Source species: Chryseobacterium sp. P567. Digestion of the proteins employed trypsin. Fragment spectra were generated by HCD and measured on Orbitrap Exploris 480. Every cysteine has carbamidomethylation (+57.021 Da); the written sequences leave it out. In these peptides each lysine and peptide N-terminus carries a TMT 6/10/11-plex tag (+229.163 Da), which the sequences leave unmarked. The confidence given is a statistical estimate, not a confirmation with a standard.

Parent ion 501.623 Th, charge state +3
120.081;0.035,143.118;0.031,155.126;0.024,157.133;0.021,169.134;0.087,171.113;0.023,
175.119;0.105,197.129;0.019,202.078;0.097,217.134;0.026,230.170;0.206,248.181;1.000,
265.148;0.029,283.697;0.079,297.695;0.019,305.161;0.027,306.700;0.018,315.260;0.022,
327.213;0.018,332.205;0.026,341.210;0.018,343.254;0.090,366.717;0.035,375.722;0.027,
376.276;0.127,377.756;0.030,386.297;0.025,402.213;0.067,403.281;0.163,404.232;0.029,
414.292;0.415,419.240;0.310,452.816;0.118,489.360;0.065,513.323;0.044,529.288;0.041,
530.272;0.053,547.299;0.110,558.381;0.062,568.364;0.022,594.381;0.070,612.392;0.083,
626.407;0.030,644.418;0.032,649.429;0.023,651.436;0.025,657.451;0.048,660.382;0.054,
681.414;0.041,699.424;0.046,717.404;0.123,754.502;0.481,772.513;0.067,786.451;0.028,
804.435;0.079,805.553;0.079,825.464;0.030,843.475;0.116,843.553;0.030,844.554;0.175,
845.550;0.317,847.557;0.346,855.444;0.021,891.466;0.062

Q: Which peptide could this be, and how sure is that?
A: LAPTSSGLQPFR
Certainty: 99%
Also possible: none

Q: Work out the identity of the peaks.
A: 120.081: imm(F); 175.119: y1; 230.170: tag ion; 305.161: y2-NH3; 315.260: a1; 343.254: b1; 386.297: a2; 402.213: y3-NH3; 414.292: b2; 419.240: y3; 529.288: y4-H2O; 530.272: y4-NH3; 547.299: y4; 594.381: b4-H2O; 612.392: b4; 660.382: y5; 681.414: b5-H2O; 699.424: b5; 717.404: y6; 786.451: b6; 804.435: y7; 825.464: b7-H2O; 843.475: b7; 891.466: y8

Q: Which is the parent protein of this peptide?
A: NAD(P)H-dependent oxidoreductase (EG352_22380, A0A1Z3VXZ6, Chryseobacterium indologenes), residues 36 to 47; the same sequence is also encoded elsewhere (other genes: 4).

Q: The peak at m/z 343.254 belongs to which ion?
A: The peak at m/z 343.254 comes from b1, that is, the first residue (L), charge 1+.

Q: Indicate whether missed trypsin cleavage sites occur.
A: Missed sites: 0.